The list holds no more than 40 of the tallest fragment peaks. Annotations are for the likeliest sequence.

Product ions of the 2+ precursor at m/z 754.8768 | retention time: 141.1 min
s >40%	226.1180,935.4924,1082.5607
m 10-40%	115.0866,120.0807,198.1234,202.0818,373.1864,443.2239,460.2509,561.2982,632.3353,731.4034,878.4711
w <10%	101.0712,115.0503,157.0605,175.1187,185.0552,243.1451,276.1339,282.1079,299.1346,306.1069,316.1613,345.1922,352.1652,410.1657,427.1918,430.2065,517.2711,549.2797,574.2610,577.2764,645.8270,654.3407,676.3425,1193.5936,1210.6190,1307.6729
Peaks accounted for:
101.0712 Imm-Q
120.0807 Imm-F
175.1187 y1
185.0552 b2-NH3
198.1234 internal PQ-CO
202.0818 b2
226.1180 internal PQ
276.1339 internal QF
282.1079 b3-NH3
299.1346 b3
352.1652 internal FGF
373.1864 internal PQF
410.1657 b4-NH3
427.1918 b4
430.2065 internal PQFG
443.2239 y4-NH3
460.2509 y4
561.2982 y5
574.2610 b5
577.2764 internal PQFGF
632.3353 y6
645.8270 y12-NH3(2+)
654.3407 y12(2+)
676.3425 internal PQFGFV
731.4034 y7
878.4711 y8
935.4924 y9
1082.5607 y10
1193.5936 y11-NH3
1210.6190 y11
1307.6729 y12
Plausible peptides: {"SNPQFGFVATPSTR": 0.99}
Modifications: none | Elemental formula: C67H101N19O21 | Monoisotopic mass: 1507.7419 Da | Explained intensity: 89% | Backbone bonds with an ion: 10 of 13 | Observed mass: 1507.739 Da | Residues the ladder does not order: S1-N2, P11-T13

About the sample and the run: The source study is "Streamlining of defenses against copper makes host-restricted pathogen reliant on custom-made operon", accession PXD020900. Sample origin: Bordetella bronchiseptica. Recorded for this sample: material: cells; medium: Stainer-Scholte medium. Peptides were generated by digestion with trypsin. Acquired on Q Exactive.